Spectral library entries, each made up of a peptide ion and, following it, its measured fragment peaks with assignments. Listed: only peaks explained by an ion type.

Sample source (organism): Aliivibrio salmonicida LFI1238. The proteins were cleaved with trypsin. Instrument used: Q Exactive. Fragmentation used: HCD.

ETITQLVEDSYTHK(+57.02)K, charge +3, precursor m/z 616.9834
129.102 : 100 <y1-H2O>
136.076 : 45 <immonium Y>
147.113 : 36 <y1>
213.087 : 88 <b2-H2O>
231.098 : 24 <b2>
332.229 : 23 <y2>
343.197 : 33 <internal ITQ>
427.218 : 25 <b4-H2O>
582.288 : 27 <y9++>
638.829 : 37 <y10++>
694.348 : 36 <y11-NH3++>
753.382 : 38 <y12++>
820.429 : 37 <y6>
935.458 : 29 <y7>
1064.501 : 50 <y8>
1163.573 : 23 <y9>
Conf.: 0.85

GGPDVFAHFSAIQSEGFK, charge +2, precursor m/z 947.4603
130.086 : 37 <y1-NH3>
147.113 : 67 <y1>
212.103 : 35 <b3>
213.087 : 100 <internal PD>
270.108 : 33 <internal GPD>
285.134 : 23 <internal HF>
294.181 : 32 <y2>
312.155 : 23 <internal PDV>
327.130 : 88 <b4>
351.202 : 78 <y3>
356.172 : 25 <internal FAH>
398.203 : 58 <a5>
426.198 : 40 <b5>
480.246 : 26 <y4>
567.277 : 52 <y5>
678.307 : 22 <y6-NH3>
695.335 : 32 <y6>
753.368 : 25 <a8>
781.362 : 40 <b8>
808.421 : 25 <y7>
928.429 : 29 <b9>
966.489 : 70 <y9>
1113.557 : 79 <y10>
1199.584 : 30 <b12>
1250.618 : 79 <y11>
1321.654 : 54 <y12>
1468.722 : 45 <y13>
Conf.: 0.99

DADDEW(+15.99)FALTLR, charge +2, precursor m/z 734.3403
102.055 : 13 <immonium E>
120.081 : 74 <immonium F>
159.077 : 94 <a2>
159.091 : 13 <immonium W>
175.119 : 60 <y1>
187.071 : 80 <b2>
187.144 : 11 <internal LT-CO>
215.139 : 14 <internal LT>
231.061 : 21 <internal DD>
245.077 : 19 <internal DE>
288.203 : 20 <y2>
302.098 : 32 <b3>
360.103 : 10 <internal DDE>
389.251 : 44 <y3>
417.125 : 16 <b4>
502.335 : 35 <y4>
517.273 : 14 <y8-H2O++>
573.372 : 80 <y5>
720.440 : 100 <y6>
904.504 : 17 <y7-H2O>
922.513 : 21 <y7>
Conf.: 0.90